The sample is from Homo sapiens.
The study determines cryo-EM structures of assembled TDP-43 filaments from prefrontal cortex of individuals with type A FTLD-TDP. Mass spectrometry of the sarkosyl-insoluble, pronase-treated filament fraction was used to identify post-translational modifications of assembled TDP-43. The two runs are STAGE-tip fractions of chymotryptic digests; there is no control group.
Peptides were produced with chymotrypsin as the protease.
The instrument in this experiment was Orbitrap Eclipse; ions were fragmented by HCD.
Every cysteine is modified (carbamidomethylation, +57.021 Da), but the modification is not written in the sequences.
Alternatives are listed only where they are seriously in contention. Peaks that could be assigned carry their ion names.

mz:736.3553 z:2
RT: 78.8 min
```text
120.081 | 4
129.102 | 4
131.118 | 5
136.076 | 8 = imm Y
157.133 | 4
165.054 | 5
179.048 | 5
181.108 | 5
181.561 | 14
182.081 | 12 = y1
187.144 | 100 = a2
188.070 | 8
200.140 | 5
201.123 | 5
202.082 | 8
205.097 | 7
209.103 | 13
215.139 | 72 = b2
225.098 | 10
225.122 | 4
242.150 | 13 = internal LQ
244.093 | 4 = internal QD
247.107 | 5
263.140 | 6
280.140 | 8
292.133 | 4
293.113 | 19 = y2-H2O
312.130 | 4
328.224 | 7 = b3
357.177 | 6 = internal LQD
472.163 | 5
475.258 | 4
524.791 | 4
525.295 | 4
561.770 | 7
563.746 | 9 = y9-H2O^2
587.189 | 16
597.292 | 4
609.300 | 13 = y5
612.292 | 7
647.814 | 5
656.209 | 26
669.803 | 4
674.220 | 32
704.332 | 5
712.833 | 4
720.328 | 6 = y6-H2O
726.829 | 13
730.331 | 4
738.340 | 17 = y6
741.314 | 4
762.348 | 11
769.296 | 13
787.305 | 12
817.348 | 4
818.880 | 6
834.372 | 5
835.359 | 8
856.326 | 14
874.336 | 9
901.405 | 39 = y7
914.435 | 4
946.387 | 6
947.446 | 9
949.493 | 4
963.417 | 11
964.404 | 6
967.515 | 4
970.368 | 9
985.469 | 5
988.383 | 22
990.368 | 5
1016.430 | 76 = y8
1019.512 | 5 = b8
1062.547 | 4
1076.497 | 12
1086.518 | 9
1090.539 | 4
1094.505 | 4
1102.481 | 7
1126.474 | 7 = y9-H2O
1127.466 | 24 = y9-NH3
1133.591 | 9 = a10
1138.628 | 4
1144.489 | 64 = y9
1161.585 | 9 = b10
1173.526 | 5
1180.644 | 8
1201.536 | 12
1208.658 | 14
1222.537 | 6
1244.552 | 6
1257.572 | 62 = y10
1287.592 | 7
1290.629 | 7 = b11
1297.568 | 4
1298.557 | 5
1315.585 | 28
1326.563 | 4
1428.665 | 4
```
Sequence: TLLQDYERAAEY
Confidence in the match: secure, 99%
Chemical formula: C65H98N16O23
Calculated mass: 1470.6991 Da
Precursor mass error: -2.1 ppm
Share of listed intensity explained: 50%
Taxon: Homo sapiens
Order taken from the database: T1-L2